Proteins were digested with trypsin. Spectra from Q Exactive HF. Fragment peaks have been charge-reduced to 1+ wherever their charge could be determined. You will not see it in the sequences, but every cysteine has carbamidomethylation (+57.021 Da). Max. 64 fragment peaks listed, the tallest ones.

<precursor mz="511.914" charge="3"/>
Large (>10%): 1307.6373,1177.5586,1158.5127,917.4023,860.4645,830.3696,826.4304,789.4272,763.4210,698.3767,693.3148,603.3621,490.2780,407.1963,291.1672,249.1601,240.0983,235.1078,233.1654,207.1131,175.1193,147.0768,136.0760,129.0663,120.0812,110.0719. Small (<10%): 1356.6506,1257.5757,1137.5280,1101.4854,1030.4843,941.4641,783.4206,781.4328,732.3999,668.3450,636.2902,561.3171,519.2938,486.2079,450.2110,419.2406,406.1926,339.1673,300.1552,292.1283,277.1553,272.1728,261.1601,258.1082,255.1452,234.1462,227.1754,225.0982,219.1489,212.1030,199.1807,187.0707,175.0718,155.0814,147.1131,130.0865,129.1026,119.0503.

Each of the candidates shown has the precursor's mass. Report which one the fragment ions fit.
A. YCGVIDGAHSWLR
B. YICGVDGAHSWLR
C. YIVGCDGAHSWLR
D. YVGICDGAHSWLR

Option C, YIVGCDGAHSWLR. For the b and y ions, the match counts are 5 for A, 7 for B, 9 for C and 7 for D.

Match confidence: 0.99
Marked peaks: 136.0760 -> immonium Y | 249.1601 -> a2 | 1158.5127 -> y10 | 175.1193 -> y1 | 110.0719 -> immonium H | 826.4304 -> y7 | 698.3767 -> y5 | 1257.5757 -> y11 | 561.3171 -> y4 | 1101.4854 -> y9 | 277.1553 -> b2 | 941.4641 -> y8
Likely interfering peptide: EQVFISHGWGSMR [z=3] - 258.1082 -> b2 | 450.2110 -> y4 | 636.2902 -> y5 | 693.3148 -> y6 | 830.3696 -> y7 | 917.4023 -> y8 | 1030.4843 -> y9 | 1177.5586 -> y10